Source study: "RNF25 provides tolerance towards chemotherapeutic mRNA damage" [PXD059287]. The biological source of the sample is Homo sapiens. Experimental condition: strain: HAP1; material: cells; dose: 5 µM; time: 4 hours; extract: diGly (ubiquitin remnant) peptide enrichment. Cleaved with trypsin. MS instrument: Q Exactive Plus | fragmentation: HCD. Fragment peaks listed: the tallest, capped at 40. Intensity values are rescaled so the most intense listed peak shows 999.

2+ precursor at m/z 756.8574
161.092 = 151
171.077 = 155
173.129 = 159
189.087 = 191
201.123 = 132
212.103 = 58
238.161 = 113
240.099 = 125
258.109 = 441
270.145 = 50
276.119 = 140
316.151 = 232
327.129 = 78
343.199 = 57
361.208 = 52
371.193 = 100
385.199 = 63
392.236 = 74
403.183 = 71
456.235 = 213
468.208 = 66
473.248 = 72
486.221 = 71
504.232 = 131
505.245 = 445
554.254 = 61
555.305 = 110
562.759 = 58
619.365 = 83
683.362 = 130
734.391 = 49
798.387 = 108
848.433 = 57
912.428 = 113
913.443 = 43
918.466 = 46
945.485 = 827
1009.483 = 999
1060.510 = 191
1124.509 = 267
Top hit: TSSLDPNDQVAM[Oxidation]GR[Label:13C(6)] (confidence 99%)
Monoisotopic mass: 1511.6982 Da
Matched intensity: 93%
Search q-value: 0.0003
Protein: Protein AATF (AATF, Q9NY61)
Residues: 476-489
Explained peaks:
- y2, 238.161
- y3, 385.199
- y4, 456.235
- y5, 555.305
- y6, 683.362
- y7, 798.387
- y8, 912.428
- y9, 1009.483
- y9^2, 505.245
- y10, 1124.509
- y10^2, 562.759
- b2, 189.087
- b3, 276.119
- b5, 504.232
- y4-CH4SO, 392.236
- y6-CH4SO, 619.365
- y7-CH4SO, 734.391
- y8-CH4SO, 848.433
- y9-CH4SO, 945.485
- y9-CH4SO^2, 473.248
- y10-CH4SO, 1060.510
- b2-H2O, 171.077
- b3-H2O, 258.109
- b4-H2O, 371.193
- b5-H2O, 486.221
- a2, 161.092
- SL-CO internal, 173.129
- SL internal, 201.123
- PN internal, 212.103
- SLD internal, 316.151
- DPN internal, 327.129
- SSLD internal, 403.183
- PNDQV internal, 554.254